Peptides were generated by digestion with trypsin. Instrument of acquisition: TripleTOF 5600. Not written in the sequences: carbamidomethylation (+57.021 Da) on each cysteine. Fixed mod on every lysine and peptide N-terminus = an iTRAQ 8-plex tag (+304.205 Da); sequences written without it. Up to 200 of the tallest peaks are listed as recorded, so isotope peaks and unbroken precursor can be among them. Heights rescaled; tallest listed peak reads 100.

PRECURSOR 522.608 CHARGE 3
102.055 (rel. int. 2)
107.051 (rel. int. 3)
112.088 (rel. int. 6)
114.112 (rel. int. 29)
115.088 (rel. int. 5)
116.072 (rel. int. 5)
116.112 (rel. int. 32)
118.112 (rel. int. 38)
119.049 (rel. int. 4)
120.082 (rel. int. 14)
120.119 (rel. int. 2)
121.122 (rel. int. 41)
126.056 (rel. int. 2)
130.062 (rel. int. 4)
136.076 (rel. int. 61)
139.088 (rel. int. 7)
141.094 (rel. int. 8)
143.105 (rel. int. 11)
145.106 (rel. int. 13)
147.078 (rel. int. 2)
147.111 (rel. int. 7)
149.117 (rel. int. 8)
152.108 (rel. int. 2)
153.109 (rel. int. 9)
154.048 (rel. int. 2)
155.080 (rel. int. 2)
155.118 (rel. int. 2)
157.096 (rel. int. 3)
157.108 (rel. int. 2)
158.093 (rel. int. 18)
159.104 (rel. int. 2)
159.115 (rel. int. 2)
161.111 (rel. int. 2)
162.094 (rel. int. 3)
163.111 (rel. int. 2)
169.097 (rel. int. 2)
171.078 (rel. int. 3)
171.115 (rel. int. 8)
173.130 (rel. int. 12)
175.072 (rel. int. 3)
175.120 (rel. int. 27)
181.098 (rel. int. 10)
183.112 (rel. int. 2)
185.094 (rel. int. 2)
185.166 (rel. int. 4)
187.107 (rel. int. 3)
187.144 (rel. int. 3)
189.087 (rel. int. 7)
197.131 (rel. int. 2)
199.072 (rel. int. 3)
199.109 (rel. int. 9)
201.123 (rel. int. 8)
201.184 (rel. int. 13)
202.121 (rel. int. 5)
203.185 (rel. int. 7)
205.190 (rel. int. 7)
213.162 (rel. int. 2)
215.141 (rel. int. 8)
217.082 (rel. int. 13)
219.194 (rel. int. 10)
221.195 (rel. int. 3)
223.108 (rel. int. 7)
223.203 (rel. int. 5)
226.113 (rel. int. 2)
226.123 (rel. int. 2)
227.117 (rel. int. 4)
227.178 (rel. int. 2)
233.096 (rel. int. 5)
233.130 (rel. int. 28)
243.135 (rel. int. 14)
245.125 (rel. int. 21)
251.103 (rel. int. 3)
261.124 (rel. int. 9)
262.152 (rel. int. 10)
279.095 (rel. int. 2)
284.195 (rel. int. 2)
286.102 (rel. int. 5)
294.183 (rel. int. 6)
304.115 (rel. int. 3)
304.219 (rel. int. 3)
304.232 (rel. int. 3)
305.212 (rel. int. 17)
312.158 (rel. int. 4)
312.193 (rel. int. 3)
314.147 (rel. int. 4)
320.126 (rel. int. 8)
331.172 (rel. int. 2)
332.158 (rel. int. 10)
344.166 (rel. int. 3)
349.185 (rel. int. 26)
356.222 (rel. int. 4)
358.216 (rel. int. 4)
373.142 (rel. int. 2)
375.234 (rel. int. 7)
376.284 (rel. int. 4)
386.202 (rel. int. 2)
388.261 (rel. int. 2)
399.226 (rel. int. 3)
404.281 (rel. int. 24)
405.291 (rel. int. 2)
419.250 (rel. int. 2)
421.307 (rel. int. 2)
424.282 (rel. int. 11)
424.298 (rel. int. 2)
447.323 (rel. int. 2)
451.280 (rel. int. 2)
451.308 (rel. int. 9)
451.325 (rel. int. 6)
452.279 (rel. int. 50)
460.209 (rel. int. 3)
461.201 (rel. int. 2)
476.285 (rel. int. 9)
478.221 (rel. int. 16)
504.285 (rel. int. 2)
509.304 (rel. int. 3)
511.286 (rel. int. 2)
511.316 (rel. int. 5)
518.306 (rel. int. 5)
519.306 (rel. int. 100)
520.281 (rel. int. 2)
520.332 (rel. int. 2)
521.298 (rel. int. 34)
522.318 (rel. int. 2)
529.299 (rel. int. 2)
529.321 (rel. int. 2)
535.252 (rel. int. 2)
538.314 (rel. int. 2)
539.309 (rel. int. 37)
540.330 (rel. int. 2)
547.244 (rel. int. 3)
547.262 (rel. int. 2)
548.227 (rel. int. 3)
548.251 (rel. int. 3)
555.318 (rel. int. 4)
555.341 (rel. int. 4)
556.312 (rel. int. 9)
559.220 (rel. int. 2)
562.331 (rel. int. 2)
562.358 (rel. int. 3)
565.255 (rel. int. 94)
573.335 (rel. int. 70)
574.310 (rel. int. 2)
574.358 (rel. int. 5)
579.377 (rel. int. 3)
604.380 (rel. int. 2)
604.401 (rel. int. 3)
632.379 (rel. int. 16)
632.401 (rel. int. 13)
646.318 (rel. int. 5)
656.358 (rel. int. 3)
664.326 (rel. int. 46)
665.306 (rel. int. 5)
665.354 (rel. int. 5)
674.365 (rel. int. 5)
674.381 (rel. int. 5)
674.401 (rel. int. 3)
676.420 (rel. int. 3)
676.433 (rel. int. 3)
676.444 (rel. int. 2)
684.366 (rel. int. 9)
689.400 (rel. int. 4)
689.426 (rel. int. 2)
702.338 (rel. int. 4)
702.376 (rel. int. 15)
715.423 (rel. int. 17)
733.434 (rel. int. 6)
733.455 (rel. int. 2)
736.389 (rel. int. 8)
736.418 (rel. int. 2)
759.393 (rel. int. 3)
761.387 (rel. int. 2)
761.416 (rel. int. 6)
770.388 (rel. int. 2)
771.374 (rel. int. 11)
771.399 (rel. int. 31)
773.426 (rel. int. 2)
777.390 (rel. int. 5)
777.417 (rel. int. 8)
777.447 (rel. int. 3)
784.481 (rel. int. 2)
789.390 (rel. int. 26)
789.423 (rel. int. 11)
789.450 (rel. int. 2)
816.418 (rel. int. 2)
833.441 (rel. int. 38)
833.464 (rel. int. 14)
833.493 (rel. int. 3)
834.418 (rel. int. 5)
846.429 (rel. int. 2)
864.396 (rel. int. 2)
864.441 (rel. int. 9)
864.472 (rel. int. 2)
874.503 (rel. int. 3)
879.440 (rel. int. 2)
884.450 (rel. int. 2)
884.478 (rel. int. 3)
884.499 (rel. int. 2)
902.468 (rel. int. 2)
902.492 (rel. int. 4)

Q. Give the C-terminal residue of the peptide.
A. R (arginine).

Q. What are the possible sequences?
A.
1. FSYSLVSESSR (99%)

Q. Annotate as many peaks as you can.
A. y1 (175.12), y2 (262.15), y3 (349.19), y4 (478.22), y5 (565.26), y6 (664.33), y7 (777.42), y8 (864.44), b1 (452.28), b2 (539.31), b3 (702.38), b4 (789.42), b5 (902.49), y1-18 (157.11), y1-17 (158.09), y2-17 (245.13), y3-18 (331.17), y3-17 (332.16), y4-18 (460.21), y4-17 (461.20), y5-18 (547.24), y5-17 (548.23), y6-18 (646.32), y7-18 (759.39), y8-18 (846.43), b3-18 (684.37), b4-18 (771.40), b5-18 (884.48), a1 (424.28), a2 (511.32), a3 (674.38), a4 (761.42), internal-SS-28 (147.08), internal-VS-18 (169.10), internal-SL-28 (173.13), internal-SS (175.07), internal-SL-18 (183.11), internal-VS (187.11), internal-SE-28 (189.09), internal-SE-18 (199.07), internal-SL (201.12), internal-SE (217.08), internal-SY-28 (223.11), internal-SY (251.10), internal-SES-18 (286.10), internal-SES (304.12), immonium E (102.06), immonium R-17 (112.09), immonium Y (136.08), cleaved tag (305.21), reporter ion (114.11), reporter ion (116.11), reporter ion (118.11), reporter ion (120.12), reporter ion (121.12)

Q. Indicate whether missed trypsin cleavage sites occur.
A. Zero.

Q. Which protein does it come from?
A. Cadherin 17 (CDH17, A0ABI7Z8Y2), residues 731 to 741.

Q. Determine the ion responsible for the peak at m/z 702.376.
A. The signal at m/z 702.376 is annotated b3: the first 3 residues (FSY), charge 1+.